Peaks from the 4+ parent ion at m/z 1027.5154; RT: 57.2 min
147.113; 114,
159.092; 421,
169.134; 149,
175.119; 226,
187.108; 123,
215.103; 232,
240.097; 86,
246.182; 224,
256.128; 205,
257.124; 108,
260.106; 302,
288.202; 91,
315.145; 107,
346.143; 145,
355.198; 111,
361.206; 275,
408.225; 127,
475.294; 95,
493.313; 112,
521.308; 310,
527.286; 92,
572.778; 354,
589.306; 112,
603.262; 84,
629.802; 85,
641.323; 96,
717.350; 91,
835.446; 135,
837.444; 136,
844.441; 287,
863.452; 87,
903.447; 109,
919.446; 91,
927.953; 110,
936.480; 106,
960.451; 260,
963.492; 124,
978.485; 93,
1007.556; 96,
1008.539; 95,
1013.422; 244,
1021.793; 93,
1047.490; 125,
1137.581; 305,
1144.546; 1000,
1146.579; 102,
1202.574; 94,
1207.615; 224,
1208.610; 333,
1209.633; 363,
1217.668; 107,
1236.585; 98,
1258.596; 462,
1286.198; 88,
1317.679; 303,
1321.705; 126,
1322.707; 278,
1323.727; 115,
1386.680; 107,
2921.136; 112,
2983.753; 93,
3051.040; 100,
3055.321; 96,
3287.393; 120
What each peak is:
| m/z | ion |
|---|---|
| 175.119 | y1 |
| 589.306 | y5 |
| 717.350 | y6 |
| 903.447 | y7 |
| 960.451 | y8 |
| 1047.490 | y9 |
| 1144.546 | y10 |
| 572.778 | y10^2+ |
| 1258.596 | y11 |
| 629.802 | y11^2+ |
| 927.953 | y16^2+ |
| 978.485 | y17^2+ |
| 256.128 | b3 |
| 355.198 | b4 |
| 1317.679 | b14 |
| 919.446 | y16-17^2+ |
| 1386.680 | y24-18^2+ |
| 863.452 | b9-18 |
| 408.225 | int. PPNV |
| 521.308 | int. PPNVL |
| 527.286 | int. PVTTQ |
| 641.323 | int. PVTTQN |
| 159.092 | imm. W |
Possible identities:
- SAPVPVTTQNPPGAPPNVLWQTPLAWQ(+0.98)NPSGWQNQTAR, unlikely, 30%
- SAPVPVTTQNPPGAPPNVLWQ(+0.98)TPLAWQNPSGWQNQTAR, unlikely, 30%
- SAPVPVTTQNPPGAPPN(+0.98)VLWQTPLAWQNPSGWQNQTAR, unlikely, 25%
Protein match: Melanoma-associated antigen D1 (MAGED1, Q9Y5V3)
Location: 277-314
Taxon: Homo sapiens
Observed mass: 4106.032 Da

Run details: Sample source (organism): Homo sapiens. Digestion of the proteins employed trypsin. Fragmentation: HCD.